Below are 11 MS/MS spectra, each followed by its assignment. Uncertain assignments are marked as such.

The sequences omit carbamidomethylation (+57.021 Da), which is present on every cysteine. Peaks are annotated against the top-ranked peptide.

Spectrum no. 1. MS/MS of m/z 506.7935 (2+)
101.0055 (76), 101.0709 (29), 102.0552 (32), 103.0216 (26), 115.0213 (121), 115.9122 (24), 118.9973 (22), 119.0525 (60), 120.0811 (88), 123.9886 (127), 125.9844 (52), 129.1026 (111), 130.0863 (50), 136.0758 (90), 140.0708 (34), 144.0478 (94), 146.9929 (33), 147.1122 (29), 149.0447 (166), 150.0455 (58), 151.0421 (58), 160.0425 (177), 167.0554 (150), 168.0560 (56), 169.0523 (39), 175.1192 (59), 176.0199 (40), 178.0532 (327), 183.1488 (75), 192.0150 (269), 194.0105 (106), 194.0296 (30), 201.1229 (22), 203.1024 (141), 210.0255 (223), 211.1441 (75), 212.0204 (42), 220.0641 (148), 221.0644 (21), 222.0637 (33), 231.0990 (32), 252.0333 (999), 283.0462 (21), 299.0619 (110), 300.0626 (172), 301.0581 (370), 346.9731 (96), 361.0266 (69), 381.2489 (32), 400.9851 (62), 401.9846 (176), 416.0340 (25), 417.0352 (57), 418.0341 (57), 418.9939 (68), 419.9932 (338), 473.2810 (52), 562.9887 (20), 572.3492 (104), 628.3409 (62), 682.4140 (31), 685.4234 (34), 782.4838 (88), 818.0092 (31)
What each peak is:
m/z 203.1024: a2
m/z 572.3492: y5
m/z 782.4838: y7
m/z 175.1192: y1
m/z 473.2810: y4
m/z 685.4234: y6
m/z 231.0990: b2
m/z 102.0552: imm. E
Sequence: TEPLVALNR, probability 0.90

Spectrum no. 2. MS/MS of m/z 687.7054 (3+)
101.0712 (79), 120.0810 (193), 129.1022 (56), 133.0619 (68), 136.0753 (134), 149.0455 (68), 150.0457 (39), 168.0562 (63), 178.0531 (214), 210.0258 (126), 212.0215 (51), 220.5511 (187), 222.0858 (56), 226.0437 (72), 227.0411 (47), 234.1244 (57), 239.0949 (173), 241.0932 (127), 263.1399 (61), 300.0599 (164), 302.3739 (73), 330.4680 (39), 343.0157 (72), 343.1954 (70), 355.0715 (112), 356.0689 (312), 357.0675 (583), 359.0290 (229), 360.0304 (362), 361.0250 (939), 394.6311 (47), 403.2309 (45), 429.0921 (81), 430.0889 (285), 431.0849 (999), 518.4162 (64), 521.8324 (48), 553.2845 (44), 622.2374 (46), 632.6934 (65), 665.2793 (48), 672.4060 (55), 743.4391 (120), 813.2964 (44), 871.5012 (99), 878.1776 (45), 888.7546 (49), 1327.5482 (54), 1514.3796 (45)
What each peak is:
m/z 136.0753: imm. Y
m/z 743.4391: y7
m/z 871.5012: y8
m/z 101.0712: imm. Q
m/z 343.1954: b3
m/z 672.4060: y6
Sequence: ITQIYEGTNGIQALDLVGR, probability 0.60

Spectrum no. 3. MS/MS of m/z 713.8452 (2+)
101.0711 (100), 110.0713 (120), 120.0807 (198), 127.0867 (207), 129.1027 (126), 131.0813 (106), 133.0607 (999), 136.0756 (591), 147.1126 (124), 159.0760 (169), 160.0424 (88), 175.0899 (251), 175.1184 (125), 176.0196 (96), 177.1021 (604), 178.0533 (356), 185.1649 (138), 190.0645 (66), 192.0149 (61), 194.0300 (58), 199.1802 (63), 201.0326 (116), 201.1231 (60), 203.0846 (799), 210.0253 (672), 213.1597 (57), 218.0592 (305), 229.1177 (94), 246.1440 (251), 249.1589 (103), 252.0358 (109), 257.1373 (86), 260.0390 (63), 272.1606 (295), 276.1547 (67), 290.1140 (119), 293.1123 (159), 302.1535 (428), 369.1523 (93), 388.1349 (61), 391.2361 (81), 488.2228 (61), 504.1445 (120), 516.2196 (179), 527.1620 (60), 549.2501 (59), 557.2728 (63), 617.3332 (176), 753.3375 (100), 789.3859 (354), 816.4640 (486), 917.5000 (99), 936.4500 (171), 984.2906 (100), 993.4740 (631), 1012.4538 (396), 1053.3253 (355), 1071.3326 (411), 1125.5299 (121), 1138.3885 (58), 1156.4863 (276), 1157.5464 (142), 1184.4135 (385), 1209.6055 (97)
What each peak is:
m/z 203.0846: b2
m/z 302.1535: b3
m/z 1012.4538: y10
m/z 175.0899: a2
m/z 120.0807: imm. F
m/z 129.1027: y1-H2O
m/z 147.1126: y1
m/z 1125.5299: y11
m/z 753.3375: y7
m/z 276.1547: y2
m/z 549.2501: y5
Sequence: AMVIGTTGFSADEK, probability 0.99

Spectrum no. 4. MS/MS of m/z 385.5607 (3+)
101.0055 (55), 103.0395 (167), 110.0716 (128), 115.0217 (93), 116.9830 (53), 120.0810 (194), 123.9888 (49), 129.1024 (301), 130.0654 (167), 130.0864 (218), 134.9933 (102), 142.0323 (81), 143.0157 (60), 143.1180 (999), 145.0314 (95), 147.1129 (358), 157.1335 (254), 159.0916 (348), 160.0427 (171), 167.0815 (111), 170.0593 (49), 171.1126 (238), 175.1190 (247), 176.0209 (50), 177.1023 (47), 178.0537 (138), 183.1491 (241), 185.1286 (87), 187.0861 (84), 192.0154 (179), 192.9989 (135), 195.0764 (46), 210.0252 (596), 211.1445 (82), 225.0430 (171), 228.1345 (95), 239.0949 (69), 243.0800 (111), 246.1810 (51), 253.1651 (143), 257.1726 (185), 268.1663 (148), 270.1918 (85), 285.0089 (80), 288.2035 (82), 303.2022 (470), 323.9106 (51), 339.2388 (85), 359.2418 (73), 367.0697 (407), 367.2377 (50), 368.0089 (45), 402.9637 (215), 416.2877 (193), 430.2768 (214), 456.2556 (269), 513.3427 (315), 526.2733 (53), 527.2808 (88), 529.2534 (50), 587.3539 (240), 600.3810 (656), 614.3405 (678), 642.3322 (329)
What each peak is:
m/z 614.3405: a5
m/z 303.2022: y3
m/z 147.1129: y1
m/z 159.0916: imm. W
m/z 642.3322: b5
m/z 513.3427: y5
m/z 129.1024: y1-H2O
m/z 456.2556: b4
m/z 130.0864: y1-NH3
m/z 416.2877: y4
m/z 257.1726: y5++
m/z 268.1663: int PIG
m/z 253.1651: b2-NH3
m/z 270.1918: b2
m/z 246.1810: y2
m/z 529.2534: int REGW
Sequence: IREGWPIGVK, probability 0.99

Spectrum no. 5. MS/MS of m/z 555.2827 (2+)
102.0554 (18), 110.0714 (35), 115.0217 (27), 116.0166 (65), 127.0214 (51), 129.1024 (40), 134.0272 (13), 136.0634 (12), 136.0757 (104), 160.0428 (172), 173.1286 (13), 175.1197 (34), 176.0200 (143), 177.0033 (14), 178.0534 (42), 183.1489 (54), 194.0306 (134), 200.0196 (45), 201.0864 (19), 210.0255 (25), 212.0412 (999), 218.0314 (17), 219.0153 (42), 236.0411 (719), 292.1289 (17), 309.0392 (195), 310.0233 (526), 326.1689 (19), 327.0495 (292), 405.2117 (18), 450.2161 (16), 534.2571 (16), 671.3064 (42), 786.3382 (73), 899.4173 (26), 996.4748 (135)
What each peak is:
m/z 996.4748: y8
m/z 786.3382: y6
m/z 183.1489: a2
m/z 671.3064: y5
m/z 110.0714: imm. H
m/z 175.1197: y1
m/z 899.4173: y7
m/z 405.2117: y3
m/z 102.0554: imm. E
m/z 450.2161: y7++
m/z 534.2571: y4
Sequence: IPLDHETER, probability 0.90

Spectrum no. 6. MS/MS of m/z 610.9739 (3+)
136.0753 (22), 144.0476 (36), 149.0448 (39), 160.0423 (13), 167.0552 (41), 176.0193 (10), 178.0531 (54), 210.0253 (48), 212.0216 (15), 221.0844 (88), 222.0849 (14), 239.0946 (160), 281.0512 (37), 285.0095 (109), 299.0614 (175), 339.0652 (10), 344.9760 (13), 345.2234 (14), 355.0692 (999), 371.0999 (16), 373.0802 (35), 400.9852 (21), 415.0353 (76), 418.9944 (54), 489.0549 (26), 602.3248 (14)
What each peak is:
m/z 136.0753: imm. Y
m/z 345.2234: y3
m/z 602.3248: y6
Sequence: RAPQVSYDGPGTAADGLR, probability 0.60

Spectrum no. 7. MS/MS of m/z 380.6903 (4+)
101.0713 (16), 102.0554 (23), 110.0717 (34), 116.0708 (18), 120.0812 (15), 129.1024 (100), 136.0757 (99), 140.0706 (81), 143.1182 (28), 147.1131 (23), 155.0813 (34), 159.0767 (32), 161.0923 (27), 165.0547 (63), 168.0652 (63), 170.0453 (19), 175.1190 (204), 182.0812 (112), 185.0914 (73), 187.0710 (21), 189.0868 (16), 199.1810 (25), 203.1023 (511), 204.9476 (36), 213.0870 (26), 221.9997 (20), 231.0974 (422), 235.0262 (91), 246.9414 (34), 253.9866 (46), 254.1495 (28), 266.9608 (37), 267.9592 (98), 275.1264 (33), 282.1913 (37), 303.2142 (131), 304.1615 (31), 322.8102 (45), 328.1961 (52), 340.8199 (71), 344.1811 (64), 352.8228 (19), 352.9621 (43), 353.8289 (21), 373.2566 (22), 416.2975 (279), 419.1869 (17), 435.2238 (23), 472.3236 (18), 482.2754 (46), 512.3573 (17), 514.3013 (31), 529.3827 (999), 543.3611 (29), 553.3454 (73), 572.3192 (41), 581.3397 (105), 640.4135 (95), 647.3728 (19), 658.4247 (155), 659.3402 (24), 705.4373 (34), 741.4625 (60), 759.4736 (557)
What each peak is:
m/z 175.1190: y1
m/z 136.0757: imm. Y
m/z 110.0717: imm. H
m/z 275.1264: b2
m/z 304.1615: y2
m/z 102.0554: imm. E
m/z 419.1869: y3
Sequence: HHYNKPPLNDER, probability 0.90

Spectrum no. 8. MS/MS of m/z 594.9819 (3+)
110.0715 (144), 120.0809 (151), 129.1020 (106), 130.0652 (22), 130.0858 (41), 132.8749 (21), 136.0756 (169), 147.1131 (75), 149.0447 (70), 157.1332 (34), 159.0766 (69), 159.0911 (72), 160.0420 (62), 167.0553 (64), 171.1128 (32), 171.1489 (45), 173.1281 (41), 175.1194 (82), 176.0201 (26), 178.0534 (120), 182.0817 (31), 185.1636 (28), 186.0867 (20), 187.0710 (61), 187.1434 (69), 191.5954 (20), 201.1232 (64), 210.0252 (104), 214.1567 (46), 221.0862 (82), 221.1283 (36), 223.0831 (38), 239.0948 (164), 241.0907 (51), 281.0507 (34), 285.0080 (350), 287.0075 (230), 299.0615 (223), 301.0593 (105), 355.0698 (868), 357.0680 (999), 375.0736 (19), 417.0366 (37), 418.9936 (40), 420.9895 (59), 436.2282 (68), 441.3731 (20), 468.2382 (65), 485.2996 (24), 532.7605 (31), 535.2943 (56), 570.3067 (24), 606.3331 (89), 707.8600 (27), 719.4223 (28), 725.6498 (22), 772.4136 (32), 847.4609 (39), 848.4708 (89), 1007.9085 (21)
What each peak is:
m/z 136.0756: imm. Y
m/z 120.0809: imm. F
m/z 110.0715: imm. H
m/z 848.4708: y8
m/z 606.3331: y6
m/z 175.1194: y1
m/z 436.2282: y4
m/z 468.2382: b8++
m/z 535.2943: y5
m/z 532.7605: b9++
m/z 719.4223: y7
m/z 570.3067: b5
Sequence: YGVHLIHDEIAVGFGR, probability 0.90

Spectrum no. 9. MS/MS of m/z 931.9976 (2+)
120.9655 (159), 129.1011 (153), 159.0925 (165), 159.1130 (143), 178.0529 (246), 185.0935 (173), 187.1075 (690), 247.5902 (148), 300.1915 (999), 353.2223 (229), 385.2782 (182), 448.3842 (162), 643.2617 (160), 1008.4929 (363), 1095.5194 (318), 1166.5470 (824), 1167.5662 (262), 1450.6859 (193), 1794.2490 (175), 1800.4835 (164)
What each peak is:
m/z 300.1915: b3
m/z 1166.5470: y11
m/z 187.1075: b2
m/z 1008.4929: y9
m/z 1095.5194: y10
m/z 1450.6859: y14
m/z 129.1011: y1-H2O
m/z 159.1130: a2
Sequence: SVIIANVASGVNEYADLK, probability 0.90

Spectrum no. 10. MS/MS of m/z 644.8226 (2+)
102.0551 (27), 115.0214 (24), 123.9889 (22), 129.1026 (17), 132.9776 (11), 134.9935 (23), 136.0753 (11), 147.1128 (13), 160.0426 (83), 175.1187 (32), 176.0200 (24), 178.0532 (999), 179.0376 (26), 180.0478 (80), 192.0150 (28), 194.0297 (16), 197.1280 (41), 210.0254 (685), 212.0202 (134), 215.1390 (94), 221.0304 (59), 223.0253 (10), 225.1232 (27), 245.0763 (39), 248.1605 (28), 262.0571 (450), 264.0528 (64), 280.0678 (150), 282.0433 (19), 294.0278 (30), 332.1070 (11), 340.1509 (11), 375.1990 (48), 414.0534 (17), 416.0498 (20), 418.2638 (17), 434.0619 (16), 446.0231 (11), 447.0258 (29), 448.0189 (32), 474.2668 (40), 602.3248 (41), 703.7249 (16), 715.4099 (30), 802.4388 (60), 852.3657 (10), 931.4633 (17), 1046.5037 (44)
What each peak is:
m/z 215.1390: a2
m/z 802.4388: y7
m/z 375.1990: y3
m/z 1046.5037: y9
m/z 602.3248: y5
m/z 474.2668: y4
m/z 175.1187: y1
m/z 715.4099: y6
m/z 225.1232: b2-H2O
m/z 102.0551: a1
m/z 340.1509: b3-H2O
Sequence: ELDESLQVAER, probability 0.90

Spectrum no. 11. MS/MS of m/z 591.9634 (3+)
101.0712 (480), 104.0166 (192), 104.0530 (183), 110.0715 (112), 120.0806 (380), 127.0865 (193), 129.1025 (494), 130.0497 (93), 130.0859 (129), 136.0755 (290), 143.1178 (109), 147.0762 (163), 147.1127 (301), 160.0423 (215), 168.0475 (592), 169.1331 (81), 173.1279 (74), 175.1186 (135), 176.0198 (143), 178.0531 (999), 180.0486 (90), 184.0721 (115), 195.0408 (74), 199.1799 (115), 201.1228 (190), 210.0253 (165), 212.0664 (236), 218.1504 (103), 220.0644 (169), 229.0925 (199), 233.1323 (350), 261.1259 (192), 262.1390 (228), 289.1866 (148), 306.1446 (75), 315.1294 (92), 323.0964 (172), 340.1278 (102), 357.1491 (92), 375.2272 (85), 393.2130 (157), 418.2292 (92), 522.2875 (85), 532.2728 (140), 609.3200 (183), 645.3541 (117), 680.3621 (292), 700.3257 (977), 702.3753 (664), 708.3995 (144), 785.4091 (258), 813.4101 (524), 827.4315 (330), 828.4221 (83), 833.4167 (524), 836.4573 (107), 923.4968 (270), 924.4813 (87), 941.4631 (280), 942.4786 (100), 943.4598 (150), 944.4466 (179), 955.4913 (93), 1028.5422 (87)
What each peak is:
m/z 700.3257: b6
m/z 702.3753: y7
m/z 813.4101: b7
m/z 833.4167: y8
m/z 129.1025: y1-H2O
m/z 101.0712: imm. Q
m/z 147.1127: y1
m/z 941.4631: b8
m/z 785.4091: a7
m/z 201.1228: a2
m/z 104.0530: imm. M
m/z 944.4466: y9-NH3
m/z 943.4598: y9-H2O
m/z 289.1866: y3
m/z 532.2728: y5
m/z 130.0859: y1-NH3
m/z 645.3541: y6
m/z 218.1504: y2
m/z 418.2292: y4
m/z 315.1294: int NEA
Sequence: DIREEGIQMGLNEAAK, probability 0.99

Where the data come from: Proteolysis: trypsin. Instrument: Orbitrap Fusion. Processing: isotope clusters collapsed and converted to charge 1; other peaks left as measured.